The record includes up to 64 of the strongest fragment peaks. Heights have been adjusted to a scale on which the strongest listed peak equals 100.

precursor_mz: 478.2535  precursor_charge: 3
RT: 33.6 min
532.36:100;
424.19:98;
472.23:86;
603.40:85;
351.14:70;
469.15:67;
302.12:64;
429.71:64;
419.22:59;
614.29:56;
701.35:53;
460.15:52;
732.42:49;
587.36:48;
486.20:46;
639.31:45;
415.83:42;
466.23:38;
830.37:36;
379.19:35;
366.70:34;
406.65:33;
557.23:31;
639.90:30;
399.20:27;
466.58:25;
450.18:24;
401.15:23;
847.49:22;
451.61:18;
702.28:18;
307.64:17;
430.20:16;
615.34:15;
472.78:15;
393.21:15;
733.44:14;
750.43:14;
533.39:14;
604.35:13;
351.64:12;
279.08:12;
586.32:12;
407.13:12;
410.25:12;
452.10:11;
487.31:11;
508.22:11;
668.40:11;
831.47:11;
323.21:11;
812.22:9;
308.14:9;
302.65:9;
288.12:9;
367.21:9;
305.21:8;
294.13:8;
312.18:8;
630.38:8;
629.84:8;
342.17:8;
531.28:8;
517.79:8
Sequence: [TMTpro]-NLAESGASSHR
Posterior probability: 99%
Alternative assignments: none
Molecular formula: C52[13C]7H98N18[15N]2O21 | Intensity explained: 51% | Bond coverage: 10 of 10 | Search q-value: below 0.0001 | Source protein: OmpR/PhoB-type domain-containing protein (KY5_3514, A0A291QA76) | Order not fixed by the main ion series: none
Annotated peaks: y2 312.18, y3 399.20, y4 486.20, y5 557.23, y5(2+) 279.08, y6 614.29, y6(2+) 307.64, y7 701.35, y7(2+) 351.14, y8 830.37, y8(2+) 415.83, y10(2+) 508.22, b1 419.22, b2 532.36, b3 603.40, b4 732.42, b5(2+) 410.25, b8(2+) 517.79, b10(2+) 629.84, y2-18 294.13, y7-18(2+) 342.17, b3-17 586.32, precursor-18(3+) 472.23, y4 13C 487.31, b2 13C 533.39, b3 13C 604.35, y6 13C 615.34, y7 13C 702.28, b4 13C 733.44, y8 13C 831.47

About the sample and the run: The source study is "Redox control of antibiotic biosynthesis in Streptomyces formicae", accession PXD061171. Sample source (organism): Streptomyces formicae. Sample details: material: whole-cell biomass; medium: SFM agar; time: 5 days growth. The digesting enzyme was trypsin. Setup: Orbitrap Eclipse, CID. Fragments were measured at unit resolution, so match them within 0.5 m/z.